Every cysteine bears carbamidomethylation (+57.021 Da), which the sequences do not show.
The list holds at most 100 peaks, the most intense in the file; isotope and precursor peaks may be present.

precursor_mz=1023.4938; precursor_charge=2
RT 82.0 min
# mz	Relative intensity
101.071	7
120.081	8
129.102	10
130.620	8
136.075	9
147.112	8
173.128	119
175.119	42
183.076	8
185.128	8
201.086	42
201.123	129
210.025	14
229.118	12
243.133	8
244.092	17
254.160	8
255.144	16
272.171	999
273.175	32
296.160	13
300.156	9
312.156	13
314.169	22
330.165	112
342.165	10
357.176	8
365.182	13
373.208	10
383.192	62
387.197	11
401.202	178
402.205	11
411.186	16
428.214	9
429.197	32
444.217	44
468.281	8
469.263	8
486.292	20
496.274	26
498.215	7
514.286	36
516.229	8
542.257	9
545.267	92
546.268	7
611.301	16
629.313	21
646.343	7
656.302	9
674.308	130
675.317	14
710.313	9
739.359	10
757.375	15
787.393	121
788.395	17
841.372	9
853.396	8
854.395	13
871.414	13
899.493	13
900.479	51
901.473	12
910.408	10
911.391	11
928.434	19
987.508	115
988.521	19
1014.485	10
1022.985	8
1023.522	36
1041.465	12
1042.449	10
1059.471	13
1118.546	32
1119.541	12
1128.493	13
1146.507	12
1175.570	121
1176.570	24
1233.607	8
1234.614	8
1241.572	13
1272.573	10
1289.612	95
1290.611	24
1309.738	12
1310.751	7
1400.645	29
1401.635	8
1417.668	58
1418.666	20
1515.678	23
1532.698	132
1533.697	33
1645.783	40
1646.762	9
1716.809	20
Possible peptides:
* SIEALDQNGMSIIETGDPR - almost certain
Molecular formula: C84H140N24O33S
Explained intensity: 91%
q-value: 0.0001
Neutral mass: 2044.973 Da
Interpreted peaks: 175.119 y1 +R, 272.171 y2 +P, 387.197 y3 +D, 444.217 y4 +G, 545.267 y5 +T, 674.308 y6 +E, 787.393 y7 +I, 900.479 y8 +I, 987.508 y9 +S, 1118.546 y10 +M, 1175.570 y11 +G, 1289.612 y12 +N, 1417.668 y13 +Q, 1532.698 y14 +D, 1645.783 y15 +L, 1716.809 y16 +A, 201.123 b2 +SI, 330.165 b3 +E, 401.202 b4 +A, 514.286 b5 +L, 629.313 b6 +D, 757.375 b7 +Q, 871.414 b8 +N, 928.434 b9 +G, 1059.471 b10 +M, 1146.507 b11 +S, 254.160 y2-H2O, 255.144 y2-NH3, 656.302 y6-H2O, 1400.645 y13-NH3, 1515.678 y14-NH3, 312.156 b3-H2O, 383.192 b4-H2O, 496.274 b5-H2O, 611.301 b6-H2O, 739.359 b7-H2O, 853.396 b8-H2O, 854.395 b8-NH3, 1041.465 b10-H2O, 1042.449 b10-NH3, 1128.493 b11-H2O, 1241.572 b12-H2O, 173.128 a2, 373.208 a4, 486.292 a5, 1014.485 parent-H2O^2+, 183.076 internal-EA-H2O, 185.128 internal-AL, 201.086 internal-EA, 229.118 internal-LD, 243.133 internal-IE, 244.092 internal-DQ, 296.160 internal-IEA-H2O, 300.156 internal-ALD, 314.169 internal-IEA, 357.176 internal-LDQ, 428.214 internal-ALDQ, 429.197 internal-EALD, 101.071 immonium Q, 273.175 y2 M+1, 402.205 b4 M+1, 546.268 y5 M+1, 675.317 y6 M+1, 788.395 y7 M+1, 1119.541 y10 M+1, 1176.570 y11 M+1, 1290.611 y12 M+1, 1418.666 y13 M+1, 1533.697 y14 M+1

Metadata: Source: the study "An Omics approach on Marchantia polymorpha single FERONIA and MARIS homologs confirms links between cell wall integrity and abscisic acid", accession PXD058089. Species: Marchantia polymorpha. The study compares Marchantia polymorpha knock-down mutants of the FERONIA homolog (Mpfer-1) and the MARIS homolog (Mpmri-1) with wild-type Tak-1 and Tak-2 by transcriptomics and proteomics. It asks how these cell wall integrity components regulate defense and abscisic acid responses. The sample: run type: fraction series; material: thallus with rhizoids; pooled conditions: Tak-1, Tak-2, Mpfer-1, Mpmri-1; extract: strong cation exchange fractionation; fraction: SCX fraction 5. The proteins underwent trypsin digestion. The peptide ions were fragmented by HCD; the mass spectrometer was Q Exactive Plus.